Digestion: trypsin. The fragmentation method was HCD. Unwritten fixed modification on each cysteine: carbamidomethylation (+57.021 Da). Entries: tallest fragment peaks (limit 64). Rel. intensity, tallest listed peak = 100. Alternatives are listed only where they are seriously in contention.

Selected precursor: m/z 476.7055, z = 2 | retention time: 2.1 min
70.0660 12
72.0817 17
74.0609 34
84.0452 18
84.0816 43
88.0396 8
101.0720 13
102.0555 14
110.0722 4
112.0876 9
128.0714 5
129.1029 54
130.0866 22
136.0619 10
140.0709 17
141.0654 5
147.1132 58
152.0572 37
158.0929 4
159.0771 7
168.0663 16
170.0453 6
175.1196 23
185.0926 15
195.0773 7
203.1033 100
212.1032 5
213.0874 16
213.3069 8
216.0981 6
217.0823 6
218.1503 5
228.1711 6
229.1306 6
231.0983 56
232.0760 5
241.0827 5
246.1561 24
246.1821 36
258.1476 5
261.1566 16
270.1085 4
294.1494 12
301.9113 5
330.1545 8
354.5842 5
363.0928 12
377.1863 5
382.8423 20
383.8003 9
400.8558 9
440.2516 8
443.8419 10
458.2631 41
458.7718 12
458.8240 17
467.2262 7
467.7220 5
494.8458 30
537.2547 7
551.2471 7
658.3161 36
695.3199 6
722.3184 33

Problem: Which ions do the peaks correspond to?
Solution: 147.1132 y1 +K; 294.1494 y2 +M[+15.9949]; 551.2471 y4 +EQ; 722.3184 y6 +GN; 231.0983 b2 +TE; 129.1029 y1-H2O; 130.0866 y1-NH3; 658.3161 y6-CH4SO; 213.0874 b2-H2O; 270.1085 b3-H2O; 74.0609 a1; 203.1033 a2; 84.0452 immonium E-H2O; 84.0816 immonium K-NH3; 101.0720 immonium Q; 102.0555 immonium E

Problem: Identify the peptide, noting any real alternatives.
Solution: TEGNEQM[+15.9949]K
Estimated probability: 95%